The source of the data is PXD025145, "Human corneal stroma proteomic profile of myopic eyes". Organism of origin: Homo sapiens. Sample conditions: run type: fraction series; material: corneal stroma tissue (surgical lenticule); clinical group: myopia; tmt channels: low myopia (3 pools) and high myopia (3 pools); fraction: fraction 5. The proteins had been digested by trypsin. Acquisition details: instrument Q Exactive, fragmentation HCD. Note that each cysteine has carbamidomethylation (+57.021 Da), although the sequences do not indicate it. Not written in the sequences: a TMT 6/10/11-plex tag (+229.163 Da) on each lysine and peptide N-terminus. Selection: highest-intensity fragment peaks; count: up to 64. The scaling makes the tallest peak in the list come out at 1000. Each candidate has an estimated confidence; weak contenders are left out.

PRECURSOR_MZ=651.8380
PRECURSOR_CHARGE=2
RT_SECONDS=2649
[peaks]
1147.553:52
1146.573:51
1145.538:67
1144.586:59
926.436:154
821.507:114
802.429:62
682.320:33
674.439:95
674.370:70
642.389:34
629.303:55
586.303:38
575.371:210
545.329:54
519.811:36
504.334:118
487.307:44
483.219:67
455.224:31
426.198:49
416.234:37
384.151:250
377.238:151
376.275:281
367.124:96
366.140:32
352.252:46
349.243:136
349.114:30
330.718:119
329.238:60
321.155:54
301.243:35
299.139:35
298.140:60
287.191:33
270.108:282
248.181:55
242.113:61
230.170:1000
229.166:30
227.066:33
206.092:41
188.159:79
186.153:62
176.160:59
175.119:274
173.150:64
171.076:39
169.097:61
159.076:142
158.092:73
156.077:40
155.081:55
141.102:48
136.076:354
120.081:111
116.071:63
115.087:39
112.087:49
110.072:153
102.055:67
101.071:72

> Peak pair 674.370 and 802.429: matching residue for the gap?
Observed 128.059, residue mass 128.059, matched to glutamine (Q).

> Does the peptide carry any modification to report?
None.

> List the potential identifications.
FPAEQYYR
P(correct): 0.98

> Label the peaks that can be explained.
immonium Q	101.07
immonium E	102.06
immonium R-NH3	112.09
immonium F	120.08
immonium Y	136.08
y1-NH3	158.09
y1	175.12
tag ion	230.17
internal PAE	298.14
y2-NH3	321.16
a1	349.24
b1	377.24
internal PAEQ	426.20
b3	545.33
y4	629.30
b4	674.37
b5	802.43
y7	926.44

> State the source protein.
Translin (TSN, Q15631), residues 79 to 86.

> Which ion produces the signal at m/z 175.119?
The peak at m/z 175.119 is assigned to y1, which represents the last residue (R), charge 1+.

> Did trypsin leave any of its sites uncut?
No, none.

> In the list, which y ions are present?
y1, y4 and y7.